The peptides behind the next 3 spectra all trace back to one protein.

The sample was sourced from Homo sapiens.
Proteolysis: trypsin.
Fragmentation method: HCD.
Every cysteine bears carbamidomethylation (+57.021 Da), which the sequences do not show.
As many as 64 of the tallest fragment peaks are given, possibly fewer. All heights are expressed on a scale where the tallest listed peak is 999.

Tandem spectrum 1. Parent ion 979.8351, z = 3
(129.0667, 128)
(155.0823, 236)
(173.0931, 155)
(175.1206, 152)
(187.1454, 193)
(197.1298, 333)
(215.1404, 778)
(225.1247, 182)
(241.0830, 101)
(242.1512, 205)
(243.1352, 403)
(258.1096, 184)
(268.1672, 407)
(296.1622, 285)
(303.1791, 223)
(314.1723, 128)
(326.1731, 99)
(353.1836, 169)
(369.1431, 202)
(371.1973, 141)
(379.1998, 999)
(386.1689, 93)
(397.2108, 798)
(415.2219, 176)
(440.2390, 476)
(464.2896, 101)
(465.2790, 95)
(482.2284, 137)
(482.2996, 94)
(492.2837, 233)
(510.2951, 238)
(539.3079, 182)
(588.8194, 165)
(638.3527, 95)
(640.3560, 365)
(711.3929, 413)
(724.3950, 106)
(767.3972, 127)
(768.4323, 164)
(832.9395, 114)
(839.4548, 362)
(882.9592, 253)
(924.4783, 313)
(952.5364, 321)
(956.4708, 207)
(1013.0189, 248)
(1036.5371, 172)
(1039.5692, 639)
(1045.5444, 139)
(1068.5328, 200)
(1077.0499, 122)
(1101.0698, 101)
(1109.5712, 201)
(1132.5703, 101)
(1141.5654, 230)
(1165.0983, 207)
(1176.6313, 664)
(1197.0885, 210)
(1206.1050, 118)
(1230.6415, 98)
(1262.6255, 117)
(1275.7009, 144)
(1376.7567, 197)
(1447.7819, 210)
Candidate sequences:
1. EIATLQEQLM[Oxidation]TSEATVHSLQATVHQR (0.99)
Peak assignments:
155.0823 AT-H2O internal
173.0931 AT internal
175.1206 y1
215.1404 a2
225.1247 b2-H2O
242.1512 LQ internal
243.1352 b2
258.1096 QE internal
296.1622 b3-H2O
303.1791 y2
314.1723 b3
353.1836 LQE-H2O internal
371.1973 LQE internal
386.1689 QEQ internal
397.2108 b4-H2O
415.2219 b4
440.2390 y3
510.2951 b5-H2O
539.3079 y4
588.8194 y10++
638.3527 y11++
640.3560 y5
711.3929 y6
724.3950 y13++
767.3972 b7-H2O
839.4548 y7
882.9592 y16++
924.4783 y17-CH4SO++
952.5364 y8
956.4708 y17++
1013.0189 y18++
1039.5692 y9
1068.5328 y19-NH3++
1077.0499 y19++
1109.5712 y20-CH4SO++
1132.5703 y20-H2O++
1141.5654 y20++
1176.6313 y10
1197.0885 y21-NH3++
1275.7009 y11
1376.7567 y12
1447.7819 y13

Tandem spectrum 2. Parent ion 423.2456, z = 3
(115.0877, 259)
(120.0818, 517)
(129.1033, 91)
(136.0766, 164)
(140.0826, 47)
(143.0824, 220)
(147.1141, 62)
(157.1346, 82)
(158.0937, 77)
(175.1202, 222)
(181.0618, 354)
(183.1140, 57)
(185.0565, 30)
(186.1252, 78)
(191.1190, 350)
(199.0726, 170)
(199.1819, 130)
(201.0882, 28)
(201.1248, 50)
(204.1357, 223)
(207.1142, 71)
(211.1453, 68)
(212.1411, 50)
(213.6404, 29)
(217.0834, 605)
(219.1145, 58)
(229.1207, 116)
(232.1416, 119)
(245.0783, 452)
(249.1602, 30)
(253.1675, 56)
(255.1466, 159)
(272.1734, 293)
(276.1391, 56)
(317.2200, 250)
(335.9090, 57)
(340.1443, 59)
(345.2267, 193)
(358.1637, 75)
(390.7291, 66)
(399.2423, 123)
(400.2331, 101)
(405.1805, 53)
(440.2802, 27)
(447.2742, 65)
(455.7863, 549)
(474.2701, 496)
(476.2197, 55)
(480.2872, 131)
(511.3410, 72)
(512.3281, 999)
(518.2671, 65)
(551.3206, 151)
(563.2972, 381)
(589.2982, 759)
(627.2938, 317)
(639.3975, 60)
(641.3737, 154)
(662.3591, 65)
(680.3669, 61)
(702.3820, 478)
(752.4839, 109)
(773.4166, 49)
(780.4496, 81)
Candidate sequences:
1. DELIRQLQPR (0.99)
Peak assignments:
158.0937 y1-NH3
175.1202 y1
217.0834 a2
245.0783 b2
255.1466 y2-NH3
272.1734 y2
358.1637 b3
390.7291 y6-NH3++
399.2423 y6++
400.2331 y3
447.2742 y7-NH3++
455.7863 y7++
511.3410 LIRQ internal
512.3281 y8++
641.3737 y5
780.4496 y6-NH3
Further peaks fit a co-eluting peptide: AALDELGR/2 at m/z 422.73, with b2 143.0824, y2 232.1416, y3 345.2267, y4 474.2701, y5 589.2982, y6 702.3820, y7 773.4166

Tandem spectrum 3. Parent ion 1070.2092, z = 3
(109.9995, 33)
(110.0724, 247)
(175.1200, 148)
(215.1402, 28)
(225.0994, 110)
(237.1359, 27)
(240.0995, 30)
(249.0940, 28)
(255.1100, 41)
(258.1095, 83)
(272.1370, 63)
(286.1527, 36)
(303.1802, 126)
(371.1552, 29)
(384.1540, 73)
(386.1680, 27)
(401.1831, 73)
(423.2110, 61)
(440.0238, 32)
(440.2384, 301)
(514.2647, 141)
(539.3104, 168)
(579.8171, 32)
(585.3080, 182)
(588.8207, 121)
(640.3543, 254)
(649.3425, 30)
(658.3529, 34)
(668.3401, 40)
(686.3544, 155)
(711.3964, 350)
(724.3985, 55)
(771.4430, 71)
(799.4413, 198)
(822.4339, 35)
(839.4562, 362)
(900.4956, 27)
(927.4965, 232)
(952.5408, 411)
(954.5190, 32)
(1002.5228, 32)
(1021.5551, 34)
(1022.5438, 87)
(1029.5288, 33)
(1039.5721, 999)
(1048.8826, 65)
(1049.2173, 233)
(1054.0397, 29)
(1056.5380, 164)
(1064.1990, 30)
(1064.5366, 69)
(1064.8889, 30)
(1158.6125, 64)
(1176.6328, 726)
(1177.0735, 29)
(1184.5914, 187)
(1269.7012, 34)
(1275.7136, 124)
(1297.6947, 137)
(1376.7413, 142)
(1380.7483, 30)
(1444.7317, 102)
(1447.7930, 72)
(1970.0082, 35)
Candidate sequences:
1. DREIATLQEQLM[Oxidation]TSEATVHSLQATVHQR (0.99)
Peak assignments:
110.0724 imm. H
175.1200 y1
215.1402 TL internal
225.0994 HS internal
237.1359 VH internal
240.0995 QE-H2O internal
249.0940 M[Oxidation]T internal
255.1100 b2-NH3
258.1095 QE internal
272.1370 b2
286.1527 y2-NH3
303.1802 y2
384.1540 b3-NH3
386.1680 QEQ internal
401.1831 b3
423.2110 y3-NH3
440.2384 y3
514.2647 b4
539.3104 y4
579.8171 y10-H2O++
585.3080 b5
588.8207 y10++
640.3543 y5
649.3425 b11++
658.3529 a6
668.3401 b6-H2O
686.3544 b6
711.3964 y6
724.3985 y13++
771.4430 a7
799.4413 b7
822.4339 y7-NH3
839.4562 y7
927.4965 b8
952.5408 y8
1021.5551 y9-H2O
1022.5438 y9-NH3
1039.5721 y9
1048.8826 p-CH4SO+++
1049.2173 p-CH4SO+++ isotope
1056.5380 b9
1064.1990 p-H2O+++
1064.5366 p-NH3+++
1158.6125 y10-H2O
1176.6328 y10
1177.0735 b21-NH3++
1184.5914 b10
1275.7136 y11
1297.6947 b11
1376.7413 y12
1444.7317 b12
1447.7930 y13

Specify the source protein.
Vimentin-type intermediate filament-associated coiled-coil protein (VMAC, Q2NL98).

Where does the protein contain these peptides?
DREIATLQEQLMTSEATVHSLQATVHQR (63-90), EIATLQEQLMTSEATVHSLQATVHQR (65-90), DELIRQLQPR (91-100).

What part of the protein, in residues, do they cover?
22% of the protein: 38 of 169 residues.